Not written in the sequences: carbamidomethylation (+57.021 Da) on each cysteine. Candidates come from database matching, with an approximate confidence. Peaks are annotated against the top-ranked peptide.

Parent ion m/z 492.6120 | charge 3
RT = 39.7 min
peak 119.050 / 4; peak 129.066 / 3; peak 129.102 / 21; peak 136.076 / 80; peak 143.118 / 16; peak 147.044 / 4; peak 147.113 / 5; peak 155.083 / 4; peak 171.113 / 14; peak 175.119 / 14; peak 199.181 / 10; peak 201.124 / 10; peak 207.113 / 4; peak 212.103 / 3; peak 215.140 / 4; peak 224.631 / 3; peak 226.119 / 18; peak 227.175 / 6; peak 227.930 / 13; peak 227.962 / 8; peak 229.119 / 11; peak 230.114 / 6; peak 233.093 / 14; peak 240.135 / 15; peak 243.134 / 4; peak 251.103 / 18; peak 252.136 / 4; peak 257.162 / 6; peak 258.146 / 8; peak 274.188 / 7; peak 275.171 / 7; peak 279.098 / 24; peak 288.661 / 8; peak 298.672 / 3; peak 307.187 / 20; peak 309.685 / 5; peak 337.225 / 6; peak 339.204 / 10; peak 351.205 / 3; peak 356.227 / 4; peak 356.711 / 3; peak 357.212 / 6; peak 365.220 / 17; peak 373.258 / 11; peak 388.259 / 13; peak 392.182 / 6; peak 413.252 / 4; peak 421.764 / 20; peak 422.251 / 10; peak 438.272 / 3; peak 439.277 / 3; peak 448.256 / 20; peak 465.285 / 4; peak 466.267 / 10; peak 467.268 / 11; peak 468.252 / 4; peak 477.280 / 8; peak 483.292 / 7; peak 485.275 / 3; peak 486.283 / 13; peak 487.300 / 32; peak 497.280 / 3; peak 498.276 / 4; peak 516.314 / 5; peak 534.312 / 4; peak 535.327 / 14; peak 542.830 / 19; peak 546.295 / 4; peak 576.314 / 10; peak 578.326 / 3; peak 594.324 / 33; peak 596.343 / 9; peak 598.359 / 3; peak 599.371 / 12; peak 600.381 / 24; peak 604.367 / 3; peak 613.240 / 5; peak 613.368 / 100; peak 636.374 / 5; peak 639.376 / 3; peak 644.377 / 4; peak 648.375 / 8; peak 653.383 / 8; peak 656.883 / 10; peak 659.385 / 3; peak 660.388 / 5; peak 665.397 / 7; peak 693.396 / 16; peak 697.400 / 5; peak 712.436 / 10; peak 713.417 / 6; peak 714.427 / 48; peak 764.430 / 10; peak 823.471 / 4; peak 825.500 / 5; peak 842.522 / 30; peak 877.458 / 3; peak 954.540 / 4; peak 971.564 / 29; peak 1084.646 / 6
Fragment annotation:
175.119 y1+ +R
274.188 y2+ +V
373.258 y3+ +V
487.300 y4+ +N
600.381 y5+ +I
714.427 y6+ +N
842.522 y7+ +K
421.764 y7++
971.564 y8+ +E
486.283 y8++
1084.646 y9+ +L
542.830 y9++
599.371 y10++ +L
656.883 y11++ +D
279.098 b2+ +YD
392.182 b3+ +L
257.162 y2-NH3+
356.227 y3-NH3+
697.400 y6-NH3+
825.500 y7-NH3+
413.252 y7-NH3++
954.540 y8-NH3+
477.280 y8-H2O++
534.312 y9-NH3++
648.375 y11-NH3++
251.103 a2+
199.181 internal LL-CO
201.124 internal DL-CO
215.140 internal LE-CO
227.175 internal LL
229.119 internal DL
240.135 internal EK-H2O
243.134 internal LE
258.146 internal EK
485.275 internal LEKN
136.076 Imm-Y
Best hit: YDLLEKNINVVR (99%)
Mods: none; Molecular formula: C66H110N18O20; Calculated monoisotopic mass: 1474.8144 Da; Mass error: -0.1 ppm; Bonds covered: 11 of 11; Residues whose order the peaks leave open: none
Looks chimeric with: VAPPGLTQVPQIQK (3+, m/z 492.63): y1+ 147.113, b2+ 171.113, y2+ 275.171, b4+ 365.220, y3+ 388.259, y4+ 516.314, b6+ 535.327, y5+ 613.368, b7+ 636.374, y6+ 712.436, b8+ 764.430

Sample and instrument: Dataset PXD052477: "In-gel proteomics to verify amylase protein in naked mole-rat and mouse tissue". Species listed for the study: Mus musculus and Heterocephalus glaber. Sample conditions: extract: in-gel tryptic digest. Digestion of the proteins employed trypsin. Instrument: Orbitrap Exploris 480; fragmentation: HCD.